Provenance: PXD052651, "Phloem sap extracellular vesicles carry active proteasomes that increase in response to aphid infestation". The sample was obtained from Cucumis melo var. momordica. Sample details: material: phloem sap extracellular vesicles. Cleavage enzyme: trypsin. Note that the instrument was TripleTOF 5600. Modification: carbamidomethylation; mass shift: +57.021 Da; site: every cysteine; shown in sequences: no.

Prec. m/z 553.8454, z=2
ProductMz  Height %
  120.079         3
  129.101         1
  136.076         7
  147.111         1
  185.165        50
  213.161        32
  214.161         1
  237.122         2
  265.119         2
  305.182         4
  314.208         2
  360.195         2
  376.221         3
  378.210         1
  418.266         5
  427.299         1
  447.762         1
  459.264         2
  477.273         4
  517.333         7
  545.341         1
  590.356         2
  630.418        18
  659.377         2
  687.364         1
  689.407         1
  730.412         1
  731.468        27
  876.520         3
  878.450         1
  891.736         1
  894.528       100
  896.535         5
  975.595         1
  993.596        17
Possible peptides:
- IVYTLVLSAK (99%)
Bonds covered: 8 of 9; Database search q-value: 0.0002; Protein's organism: Cucumis melo; Neutral mass: 1105.676 Da; Residues whose order the peaks leave open: S8-A9
What each peak is: y8 894.53, a2 185.17, b2 213.16, y7 731.47, y6 630.42, y9 993.60, imm. Y 136.08, y5 517.33, y4 418.27, b4 477.27, y3 305.18, y8-H2O 876.52, b3 376.22, int. YT 265.12, int. YT-CO 237.12, b5 590.36, b4-H2O 459.26, int. TLV 314.21, precursor-NH3++ 545.34, y1 147.11, y8++ 447.76, y9-H2O 975.60, y1-H2O 129.10